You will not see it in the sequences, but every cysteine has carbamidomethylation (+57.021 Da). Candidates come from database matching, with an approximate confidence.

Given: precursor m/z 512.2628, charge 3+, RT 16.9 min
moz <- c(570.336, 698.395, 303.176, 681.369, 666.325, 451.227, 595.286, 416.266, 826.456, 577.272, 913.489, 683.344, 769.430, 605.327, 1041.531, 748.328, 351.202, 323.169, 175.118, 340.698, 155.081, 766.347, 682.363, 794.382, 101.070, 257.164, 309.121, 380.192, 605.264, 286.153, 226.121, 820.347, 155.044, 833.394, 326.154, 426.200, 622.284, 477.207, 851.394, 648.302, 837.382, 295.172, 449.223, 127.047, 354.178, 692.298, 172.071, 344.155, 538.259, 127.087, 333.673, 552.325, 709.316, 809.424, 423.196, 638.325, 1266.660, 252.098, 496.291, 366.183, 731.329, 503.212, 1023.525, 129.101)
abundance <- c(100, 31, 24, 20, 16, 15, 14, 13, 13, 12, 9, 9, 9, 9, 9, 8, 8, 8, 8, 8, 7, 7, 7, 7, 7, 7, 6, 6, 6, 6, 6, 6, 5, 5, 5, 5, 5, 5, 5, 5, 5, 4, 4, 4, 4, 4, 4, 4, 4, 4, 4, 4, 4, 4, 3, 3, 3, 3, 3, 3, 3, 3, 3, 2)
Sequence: GNPGPAGASGAQGPIGAR, almost certain, 99%
Formula: C63H103N23O22
Error: +1.2 ppm
Explained intensity: 74%
Backbone bonds with an ion: 14 of 17
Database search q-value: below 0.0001
Order not fixed by the main ion series: G1-N2, G7-A8, G16-A17
Fragment assignments:
immonium Q: 101.070
internal PG-CO: 127.087
b2-NH3: 155.044
internal PG: 155.081
b2: 172.071
y1: 175.118
b3-NH3: 252.098
y5 2+: 257.164
y3-NH3: 286.153
y3: 303.176
b4-NH3: 309.121
internal PGPA: 323.169
internal SGAQ: 344.155
internal AQGP: 354.178
internal PGPAG: 380.192
y4: 416.266
b5: 423.196
internal PGPAGA: 451.227
b6-NH3: 477.207
y5-NH3: 496.291
y6: 570.336
b8-NH3: 605.264
y14 2+: 605.327
b8: 622.284
y7-NH3: 681.369
y16 2+: 682.363
b9-NH3: 692.298
y7: 698.395
b9: 709.316
b10-H2O: 748.328
b10: 766.347
y8: 769.430
y9-NH3: 809.424
b11-NH3: 820.347
y9: 826.456
b11: 837.382
y10: 913.489
y12-H2O: 1023.525
y12: 1041.531
y15: 1266.660

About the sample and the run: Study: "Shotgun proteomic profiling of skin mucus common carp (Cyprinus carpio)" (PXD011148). The sample is from Cyprinus carpio. Enzymatic digestion was performed using trypsin. Acquisition instrument: TripleTOF 5600.